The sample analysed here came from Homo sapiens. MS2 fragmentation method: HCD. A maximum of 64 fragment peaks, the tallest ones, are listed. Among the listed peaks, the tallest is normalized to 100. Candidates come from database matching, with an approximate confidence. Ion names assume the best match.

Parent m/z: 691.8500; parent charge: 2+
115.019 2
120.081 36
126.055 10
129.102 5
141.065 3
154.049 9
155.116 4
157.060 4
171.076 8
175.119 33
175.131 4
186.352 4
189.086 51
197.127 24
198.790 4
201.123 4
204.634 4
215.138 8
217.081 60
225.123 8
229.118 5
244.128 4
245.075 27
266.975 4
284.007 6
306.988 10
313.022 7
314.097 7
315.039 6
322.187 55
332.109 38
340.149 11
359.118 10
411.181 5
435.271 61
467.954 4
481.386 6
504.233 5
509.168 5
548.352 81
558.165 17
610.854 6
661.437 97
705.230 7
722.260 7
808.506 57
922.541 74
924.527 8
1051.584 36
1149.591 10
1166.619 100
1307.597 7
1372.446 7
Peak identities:
* 120.081 = imm(F)
* 175.119 = y1
* 189.086 = a2
* 217.081 = b2
* 245.075 = int(ED)
* 314.097 = b3-H2O
* 322.187 = y2
* 332.109 = b3
* 359.118 = int(DEN)
* 435.271 = y3
* 548.352 = y4
* 558.165 = b5-NH3
* 661.437 = y5
* 705.230 = b6-NH3
* 722.260 = b6
* 808.506 = y6
* 922.541 = y7
* 1051.584 = y8
* 1149.591 = y9-NH3
* 1166.619 = y9
Interpretation: SEDENFLLLFR (confident)
Mods: none | Error: -1.7 ppm | Bonds covered: 9 of 10 | Observed mass: 1381.685 Da